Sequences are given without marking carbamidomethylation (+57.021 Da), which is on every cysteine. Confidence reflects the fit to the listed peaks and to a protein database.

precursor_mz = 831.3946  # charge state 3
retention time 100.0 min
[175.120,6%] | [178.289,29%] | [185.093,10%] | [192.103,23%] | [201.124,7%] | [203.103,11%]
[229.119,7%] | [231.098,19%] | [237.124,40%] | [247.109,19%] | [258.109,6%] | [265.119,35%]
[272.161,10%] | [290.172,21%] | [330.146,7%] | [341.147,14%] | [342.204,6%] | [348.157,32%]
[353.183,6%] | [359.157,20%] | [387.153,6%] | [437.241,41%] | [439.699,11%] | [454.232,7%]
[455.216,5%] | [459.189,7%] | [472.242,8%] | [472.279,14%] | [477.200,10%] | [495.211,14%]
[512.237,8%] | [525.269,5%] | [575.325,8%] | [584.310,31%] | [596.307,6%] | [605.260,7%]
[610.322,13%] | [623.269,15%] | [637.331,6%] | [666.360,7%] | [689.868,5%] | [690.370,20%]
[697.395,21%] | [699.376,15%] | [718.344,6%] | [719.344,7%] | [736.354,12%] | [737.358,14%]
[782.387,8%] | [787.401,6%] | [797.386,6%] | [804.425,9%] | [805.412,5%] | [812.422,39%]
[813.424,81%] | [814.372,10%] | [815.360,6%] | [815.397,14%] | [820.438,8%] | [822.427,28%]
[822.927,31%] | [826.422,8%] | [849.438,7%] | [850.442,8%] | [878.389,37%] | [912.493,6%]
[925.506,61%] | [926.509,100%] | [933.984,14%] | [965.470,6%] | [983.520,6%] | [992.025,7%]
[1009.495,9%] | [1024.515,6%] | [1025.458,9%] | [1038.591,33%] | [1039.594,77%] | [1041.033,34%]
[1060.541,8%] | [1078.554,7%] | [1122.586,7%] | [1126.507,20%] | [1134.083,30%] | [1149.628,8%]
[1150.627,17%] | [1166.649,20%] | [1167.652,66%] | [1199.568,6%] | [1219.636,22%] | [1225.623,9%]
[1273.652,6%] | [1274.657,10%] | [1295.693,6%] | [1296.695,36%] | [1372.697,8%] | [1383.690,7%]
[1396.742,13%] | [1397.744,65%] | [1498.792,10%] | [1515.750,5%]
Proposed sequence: DPQLAAWIEENVTFPCTMVDR
Est. probability: 90%
Other candidates: none
Calculated mass: 2491.1512 Da
Mass error: +4.3 ppm
Intensity explained: 8%
Bond coverage: 10 of 20
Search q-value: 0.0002
Protein match: D-mannonate oxidoreductase (uxuB, P39160)
Taxon: Escherichia coli
Measured neutral mass: 2491.162 Da
Labelled peaks: {"175.120": "y(1) +R", "878.389": "y(7)", "439.699": "y(7)^2+", "1025.458": "y(8) +F", "1126.507": "y(9) +T", "341.147": "b(3) +DPQ", "454.232": "b(4) +L", "525.269": "b(5) +A", "596.307": "b(6) +A", "782.387": "b(7) +W", "1024.515": "b(9) +IE", "185.093": "a(2)"}

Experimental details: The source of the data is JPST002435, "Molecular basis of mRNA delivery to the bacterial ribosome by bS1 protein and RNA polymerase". organism=Escherichia coli. Conditions of this sample: fraction: peptide SEC fraction 8. The proteins were cleaved with trypsin. The spectra come from Orbitrap Fusion Lumos, and fragmentation was by HCD.